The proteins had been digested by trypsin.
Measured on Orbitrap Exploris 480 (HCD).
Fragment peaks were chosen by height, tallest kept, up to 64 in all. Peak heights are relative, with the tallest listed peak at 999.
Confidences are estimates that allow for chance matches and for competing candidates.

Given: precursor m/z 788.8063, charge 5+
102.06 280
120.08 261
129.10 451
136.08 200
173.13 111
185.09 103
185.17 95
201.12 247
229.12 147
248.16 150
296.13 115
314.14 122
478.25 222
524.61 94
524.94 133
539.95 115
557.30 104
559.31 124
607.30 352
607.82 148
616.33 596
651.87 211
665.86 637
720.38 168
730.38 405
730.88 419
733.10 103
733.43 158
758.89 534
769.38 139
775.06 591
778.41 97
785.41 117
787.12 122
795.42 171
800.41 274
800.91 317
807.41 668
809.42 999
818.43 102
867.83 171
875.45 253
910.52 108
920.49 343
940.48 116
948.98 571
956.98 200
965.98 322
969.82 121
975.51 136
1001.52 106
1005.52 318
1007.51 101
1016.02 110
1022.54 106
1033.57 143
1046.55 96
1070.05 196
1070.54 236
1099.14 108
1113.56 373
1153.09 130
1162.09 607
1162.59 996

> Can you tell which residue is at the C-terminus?
K (lysine).

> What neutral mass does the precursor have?
The value is 3938.995 Da, the product of (m/z − 1.00728) and 5.

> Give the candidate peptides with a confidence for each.
KSGFERLDIANVEGTPSEIFNDTEKELLSIETETK
How sure: 0.99

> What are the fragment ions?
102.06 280 imm E
120.08 261 imm F
129.10 451 y(1)-H2O
136.08 200 ?
173.13 111 internal-LS-CO
185.09 103 internal-PS
185.17 95 ?
201.12 247 internal-LS
229.12 147 internal-LD
248.16 150 y(2)
296.13 115 internal-PSE-H2O
314.14 122 internal-PSE
478.25 222 y(4)
524.61 94 ?
524.94 133 ?
539.95 115 b(15)+++
557.30 104 ?
559.31 124 b(10)++
607.30 352 y(5)
607.82 148 b(11)-NH3++
616.33 596 b(11)++
651.87 211 ?
665.86 637 b(12)++
720.38 168 y(6)
730.38 405 b(13)++
730.88 419 b(13)++ iso1
733.10 103 ?
733.43 158 ?
758.89 534 b(14)++
769.38 139 ?
775.06 591 y(20)+++
778.41 97 ?
785.41 117 ?
787.12 122 ?
795.42 171 ?
800.41 274 b(15)-H2O++
800.91 317 b(15)-NH3++
807.41 668 y(7)
809.42 999 b(15)++
818.43 102 y(14)++
867.83 171 ?
875.45 253 y(15)++
910.52 108 ?
920.49 343 y(8)
940.48 116 ?
948.98 571 y(16)++
956.98 200 b(18)-H2O++
965.98 322 b(18)++
969.82 121 b(26)+++
975.51 136 ?
1001.52 106 ?
1005.52 318 y(17)++
1007.51 101 b(27)+++
1016.02 110 ?
1022.54 106 b(19)++
1033.57 143 y(9)
1046.55 96 b(9)
1070.05 196 y(18)++
1070.54 236 ?
1099.14 108 ?
1113.56 373 y(19)++
1153.09 130 b(21)++
1162.09 607 y(20)++
1162.59 996 y(20)++ iso1

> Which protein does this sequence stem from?
A-type ATP synthase subunit I (atpI, Q6LYF2, Methanococcus maripaludis), residues 230 to 264.